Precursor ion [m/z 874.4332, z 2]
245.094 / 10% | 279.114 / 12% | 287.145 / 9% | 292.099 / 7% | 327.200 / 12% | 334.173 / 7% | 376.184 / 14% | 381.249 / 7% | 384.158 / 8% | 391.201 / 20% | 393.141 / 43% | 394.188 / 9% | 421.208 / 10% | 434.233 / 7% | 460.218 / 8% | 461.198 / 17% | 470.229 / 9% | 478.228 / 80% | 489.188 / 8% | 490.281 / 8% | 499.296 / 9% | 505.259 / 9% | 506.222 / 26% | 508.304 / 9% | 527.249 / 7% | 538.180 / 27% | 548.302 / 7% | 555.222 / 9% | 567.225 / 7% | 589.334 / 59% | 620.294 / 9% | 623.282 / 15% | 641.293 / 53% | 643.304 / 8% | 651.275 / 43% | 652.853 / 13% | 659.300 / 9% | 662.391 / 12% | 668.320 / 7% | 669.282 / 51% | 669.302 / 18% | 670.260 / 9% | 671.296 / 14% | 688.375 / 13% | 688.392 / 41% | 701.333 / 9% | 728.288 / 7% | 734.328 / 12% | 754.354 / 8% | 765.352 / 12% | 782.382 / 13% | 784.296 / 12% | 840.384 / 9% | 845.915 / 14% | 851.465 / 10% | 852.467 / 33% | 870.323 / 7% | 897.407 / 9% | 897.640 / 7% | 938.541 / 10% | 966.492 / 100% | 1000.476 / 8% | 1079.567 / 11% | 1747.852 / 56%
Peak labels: 391.201 -> y3 +M[Oxidation]PK, 589.334 -> y5 +VV, 688.392 -> y6 +V, 851.465 -> y7 +Y, 966.492 -> y8 +D, 1079.567 -> y9 +I, 845.915 -> y14++, 393.141 -> b4, 506.222 -> b5 +L, 669.282 -> b6 +Y, 782.382 -> b7 +I, 897.407 -> b8 +D, 327.200 -> y3-CH4SO, 651.275 -> b6-H2O, 478.228 -> a5, 641.293 -> a6, 1747.852 -> prec, 505.259 -> DLYI internal
Putative IDs: {"GYGDLYIDYVVVM[Oxidation]PK": "99%"}
Elemental formula: C82H122N16O24S | Matched intensity: 58% | Backbone bonds with an ion: 9 of 14 | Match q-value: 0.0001 | Source protein: DnaJ-related protein SCJ1 (SCJ1, P25303) | Residues: 350-364 | Observed mass: 1746.852 Da | Residues whose order the peaks leave open: Y2-D4, M13-K15

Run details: Organism of origin: Saccharomyces cerevisiae. Isolated vacuoles digested with the iST kit; label-free DDA-PASEF on a timsTOF Pro; searched against UniProt yeast with PEAKS Studio X at 1% FDR. Cleavage enzyme: trypsin. Measurements were performed with timsTOF Pro as the instrument.